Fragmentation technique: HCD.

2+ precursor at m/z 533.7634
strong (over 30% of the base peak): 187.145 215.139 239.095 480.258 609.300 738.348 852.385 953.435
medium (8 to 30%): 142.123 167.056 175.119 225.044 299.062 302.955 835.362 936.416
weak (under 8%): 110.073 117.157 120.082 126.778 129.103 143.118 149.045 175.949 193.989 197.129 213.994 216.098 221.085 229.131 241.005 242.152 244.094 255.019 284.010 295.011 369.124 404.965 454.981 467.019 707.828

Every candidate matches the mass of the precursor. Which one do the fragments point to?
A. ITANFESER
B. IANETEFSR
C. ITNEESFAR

ITNEESFAR, listed as C. b and y ion matches: 4 for A, 2 for B and 7 for C.

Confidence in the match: 0.99
Peak identities:
120.082: imm. F
175.119: y1
187.145: a2
197.129: b2-H2O
215.139: b2
216.098: internal TN
229.131: y2-NH3
244.094: internal NE
480.258: y4
609.300: y5
738.348: y6
835.362: y7-NH3
852.385: y7
936.416: y8-NH3
953.435: y8